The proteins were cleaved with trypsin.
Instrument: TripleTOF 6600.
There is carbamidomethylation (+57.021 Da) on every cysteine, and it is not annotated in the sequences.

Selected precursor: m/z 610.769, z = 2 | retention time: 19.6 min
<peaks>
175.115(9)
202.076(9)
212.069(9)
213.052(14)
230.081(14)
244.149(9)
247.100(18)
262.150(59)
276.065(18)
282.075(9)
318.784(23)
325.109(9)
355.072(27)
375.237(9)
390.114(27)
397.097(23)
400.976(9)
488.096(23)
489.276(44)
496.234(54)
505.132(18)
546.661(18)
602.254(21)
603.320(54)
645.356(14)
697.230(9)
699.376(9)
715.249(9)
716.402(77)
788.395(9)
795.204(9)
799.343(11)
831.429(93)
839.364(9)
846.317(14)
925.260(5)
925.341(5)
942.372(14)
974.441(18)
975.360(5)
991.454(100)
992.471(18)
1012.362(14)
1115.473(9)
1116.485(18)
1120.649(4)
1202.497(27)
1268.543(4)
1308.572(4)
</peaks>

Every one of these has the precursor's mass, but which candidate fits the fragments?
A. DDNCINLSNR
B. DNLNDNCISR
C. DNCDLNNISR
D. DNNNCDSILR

Option C, DNCDLNNISR. How many b and y ions match? 4 for A, 6 for B, 10 for C and 3 for D.

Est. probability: 99%
Ion assignments: 262.150: y2; 375.237: y3; 489.276: y4; 603.320: y5; 716.402: y6; 831.429: y7; 991.454: y8; 496.234: y8^2; 230.081: b2; 505.132: b4; 699.376: y6-17; 974.441: y8-17; 212.069: b2-18; 213.052: b2-17; 942.372: b8-17; 602.254: precursor-17^2; 276.065: CD internal